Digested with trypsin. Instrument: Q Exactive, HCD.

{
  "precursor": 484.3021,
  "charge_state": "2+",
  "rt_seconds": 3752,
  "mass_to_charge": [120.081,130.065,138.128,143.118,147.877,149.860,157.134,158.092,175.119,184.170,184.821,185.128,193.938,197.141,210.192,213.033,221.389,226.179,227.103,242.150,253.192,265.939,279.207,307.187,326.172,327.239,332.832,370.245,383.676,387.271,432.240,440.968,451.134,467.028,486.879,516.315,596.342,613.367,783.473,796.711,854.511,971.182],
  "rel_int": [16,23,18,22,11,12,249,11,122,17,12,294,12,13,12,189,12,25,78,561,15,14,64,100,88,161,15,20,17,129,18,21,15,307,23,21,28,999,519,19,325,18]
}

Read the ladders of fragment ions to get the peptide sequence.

Taking the precursor at m/z 484.3021 with its charge of 2+, we get a neutral mass of 966.590 Da.

y ladder as read from the C-terminus, with water plus a proton (19.018) as the base:
y1 175.119: +156.101 = R
y3 387.271: +212.152 = tentatively L/I + V, order unknown
y4 516.315: +129.044 = E
y5 613.367: +97.052 = P
y7 783.473: +170.106 = tentatively A + V, or G + L/I, order unknown
y8 854.511: +71.038 = A
MH+ exceeds the last y ion by 113.09, corresponding to L/I

Reading from the N-terminal end, the b series starts at a proton (1.007):
b2 185.128: +184.121 = tentatively A + L/I, order unknown
b3 242.150: +57.022 = G

Given the precursor mass, the b ion at 242.150 and the y ion at 613.367 break bonds that are 113.09 apart: L/I

Putting the steps together: LAGLPE<gap 212.152>R. This is not a full sequence. L stands for leucine or isoleucine, which have the same mass.

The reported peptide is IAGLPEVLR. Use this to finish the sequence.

The gap of 212.152 is VL, calculated 212.152.
The peptide's calculated mass is 966.586 Da.

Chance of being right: 99%
Peak identities:
613.367,y5
242.150,b3
783.473,y7
854.511,y8
185.128,b2
157.134,a2
387.271,y3
175.119,y1
307.187,y5^2+
326.172,internal-PEV
227.103,internal-PE
596.342,y5-NH3
516.315,y4
370.245,y3-NH3
158.092,y1-NH3